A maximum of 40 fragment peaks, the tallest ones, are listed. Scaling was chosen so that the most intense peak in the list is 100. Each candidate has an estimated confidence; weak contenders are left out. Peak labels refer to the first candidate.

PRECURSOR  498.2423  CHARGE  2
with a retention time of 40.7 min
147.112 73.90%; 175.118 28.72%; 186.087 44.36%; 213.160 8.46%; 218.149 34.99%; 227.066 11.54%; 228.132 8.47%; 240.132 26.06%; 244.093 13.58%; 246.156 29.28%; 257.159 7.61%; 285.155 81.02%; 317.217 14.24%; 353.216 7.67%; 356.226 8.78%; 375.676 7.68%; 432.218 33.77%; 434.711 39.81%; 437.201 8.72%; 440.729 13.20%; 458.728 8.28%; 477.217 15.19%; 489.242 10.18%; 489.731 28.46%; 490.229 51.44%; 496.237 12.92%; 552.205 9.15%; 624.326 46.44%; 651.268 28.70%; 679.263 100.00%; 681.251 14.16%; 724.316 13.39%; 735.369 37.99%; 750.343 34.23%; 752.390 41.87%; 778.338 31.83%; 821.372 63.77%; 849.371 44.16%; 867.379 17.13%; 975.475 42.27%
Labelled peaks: {"147.112": "y1+", "218.149": "y2+", "317.217": "y3+", "624.326": "y6+", "752.390": "y7+", "440.729": "y8++", "244.093": "b2+", "679.263": "b6+", "778.338": "b7+", "849.371": "b8+", "735.369": "y7-NH3+", "432.218": "y8-NH3++", "227.066": "b2-NH3+", "651.268": "a6+", "821.372": "a8+", "489.242": "precursor-H2O++", "489.731": "precursor-NH3++", "186.087": "int QG", "285.155": "int QGV"}
Likeliest peptide: DQQGVEVAK plus a sodium ion in place of a proton (+21.982 Da), site not determined
Confidence: 0.90
Close rivals: none
Protein's organism: Bdellovibrio bacteriovorus

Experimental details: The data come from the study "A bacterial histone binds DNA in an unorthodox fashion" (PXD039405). Conditions of this sample: organism: Bdellovibrio bacteriovorus; material: cells; extract: whole cell extract; method: Q Exactive, HCD, 120 min gradient. Enzymatic digestion was performed using trypsin. Which fragmentation method? HCD.